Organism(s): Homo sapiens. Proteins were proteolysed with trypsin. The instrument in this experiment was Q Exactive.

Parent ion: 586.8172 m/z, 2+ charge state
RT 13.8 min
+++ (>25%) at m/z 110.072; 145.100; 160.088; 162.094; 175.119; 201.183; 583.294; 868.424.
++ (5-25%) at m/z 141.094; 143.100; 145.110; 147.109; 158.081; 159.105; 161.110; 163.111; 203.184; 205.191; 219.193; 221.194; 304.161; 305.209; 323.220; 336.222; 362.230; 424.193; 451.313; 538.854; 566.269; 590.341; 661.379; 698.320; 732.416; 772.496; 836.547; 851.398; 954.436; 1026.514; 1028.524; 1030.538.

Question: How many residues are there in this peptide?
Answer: The peptide is 8 residues long.

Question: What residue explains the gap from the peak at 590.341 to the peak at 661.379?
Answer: Gap 71.038: alanine (A), residue mass 71.037.

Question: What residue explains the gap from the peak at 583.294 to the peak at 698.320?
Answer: Here the gap is 115.026, a match for aspartate (D) with its residue mass of 115.027.

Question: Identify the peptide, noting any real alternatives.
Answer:
* (itraq8)-GLDAAHER (confident)

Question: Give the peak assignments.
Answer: 175.119: y1+, 304.161: y2+, 583.294: y5+, 698.320: y6+, 362.230: b1+, 590.341: b3+, 661.379: b4+, 732.416: b5+, 424.193: y3-NH3+, 566.269: y5-NH3+, 110.072: imm. H

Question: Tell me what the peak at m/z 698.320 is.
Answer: mz=698.320; ion=y6+; description=the last 6 residues (DAAHER), charge 1+